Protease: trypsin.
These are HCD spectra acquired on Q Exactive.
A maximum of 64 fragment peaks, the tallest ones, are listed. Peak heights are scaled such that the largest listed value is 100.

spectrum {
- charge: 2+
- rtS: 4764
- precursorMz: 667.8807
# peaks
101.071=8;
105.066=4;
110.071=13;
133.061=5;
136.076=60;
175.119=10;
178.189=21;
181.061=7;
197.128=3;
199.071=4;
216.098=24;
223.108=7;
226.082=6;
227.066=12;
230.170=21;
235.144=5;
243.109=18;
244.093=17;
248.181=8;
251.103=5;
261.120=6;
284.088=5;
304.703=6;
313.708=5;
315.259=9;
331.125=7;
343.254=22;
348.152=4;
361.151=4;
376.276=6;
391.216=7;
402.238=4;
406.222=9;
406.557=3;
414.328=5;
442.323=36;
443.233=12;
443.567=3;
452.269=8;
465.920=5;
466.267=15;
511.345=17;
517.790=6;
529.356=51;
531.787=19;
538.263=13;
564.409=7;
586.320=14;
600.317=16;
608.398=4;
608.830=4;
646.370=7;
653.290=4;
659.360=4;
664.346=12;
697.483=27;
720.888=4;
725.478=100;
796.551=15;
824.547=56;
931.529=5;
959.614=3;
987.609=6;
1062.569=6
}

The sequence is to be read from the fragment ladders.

The neutral mass is 1333.747 Da for the 2+ precursor at m/z 667.8807.

Reading from the C-terminal end, the y series starts at water plus a proton (19.018):
y1 133.061: +114.043 = N
y2 261.120: +128.059 = Q
y3 348.152: +87.032 = S
From the final y ion to the full peptide (MH+): 986.60 = an unread stretch

b series, read from the N-terminus, beginning at a proton (1.007):
b1 343.254: +342.247 = L/I with the terminal +229.16
b2 442.323: +99.069 = V
b3 529.356: +87.033 = S
b5 725.478: +196.122 = a gap that could be P + V
b6 824.547: +99.069 = V
b7 987.609: +163.062 = Y
Delta (MH+ - H2O - last b): 329.13 = an unread stretch

These steps get as far as [TMT6plex]-LVS<196.122>VYSQN, leaving the gaps open. I and L are not distinguished.

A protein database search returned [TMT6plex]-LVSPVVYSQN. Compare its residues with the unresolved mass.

196.122: PV, 196.121 by calculation
Whole peptide: calculated 1333.744 Da, measured 1333.747.

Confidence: near certain, 99%
Fragment assignments: 101.071 imm(Q) | 133.061 y1+ | 136.076 imm(Y) | 197.128 int PV | 216.098 int SQ | 223.108 int YS-CO | 230.170 tag ion | 243.109 y2-H2O+ | 244.093 y2-NH3+ | 251.103 int YS | 261.120 y2+ | 315.259 a1+ | 331.125 y3-NH3+ | 343.254 b1+ | 348.152 y3+ | 414.328 a2+ | 442.323 b2+ | 511.345 b3-H2O+ | 529.356 b3+ | 608.398 b4-H2O+ | 697.483 a5+ | 725.478 b5+ | 796.551 a6+ | 824.547 b6+ | 959.614 a7+ | 987.609 b7+